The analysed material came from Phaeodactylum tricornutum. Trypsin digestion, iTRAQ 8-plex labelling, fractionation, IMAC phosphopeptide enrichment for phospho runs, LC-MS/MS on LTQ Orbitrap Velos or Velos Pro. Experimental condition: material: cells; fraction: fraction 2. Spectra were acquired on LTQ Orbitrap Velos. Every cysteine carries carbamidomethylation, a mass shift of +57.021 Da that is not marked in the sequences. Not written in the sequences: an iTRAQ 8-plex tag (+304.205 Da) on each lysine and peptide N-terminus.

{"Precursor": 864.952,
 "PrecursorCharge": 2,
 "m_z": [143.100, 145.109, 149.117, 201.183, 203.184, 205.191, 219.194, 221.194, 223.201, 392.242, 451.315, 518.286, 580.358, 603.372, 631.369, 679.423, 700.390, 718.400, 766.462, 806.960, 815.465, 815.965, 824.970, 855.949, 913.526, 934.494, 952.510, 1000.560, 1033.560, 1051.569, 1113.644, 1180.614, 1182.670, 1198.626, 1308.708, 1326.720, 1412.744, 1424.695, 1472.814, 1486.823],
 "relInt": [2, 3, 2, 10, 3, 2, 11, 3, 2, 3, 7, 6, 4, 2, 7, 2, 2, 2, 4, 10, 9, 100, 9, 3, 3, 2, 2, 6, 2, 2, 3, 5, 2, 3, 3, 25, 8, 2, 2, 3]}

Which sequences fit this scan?
  SGS(ph)ISFSVEK 0.98

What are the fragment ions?
815.97,p-H3PO4++
631.37,b4-H3PO4
451.32,y1
518.29,b3-H3PO4
1000.56,y6
1180.61,b9-H3PO4
766.46,y4
580.36,y2
392.24,b1
913.53,y5
855.95,p-H2O++
1113.64,y7
1051.57,b8-H3PO4
679.42,y3
718.40,b5-H3PO4
952.51,b7-H3PO4
1182.67,y8-H3PO4

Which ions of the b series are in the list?
b1.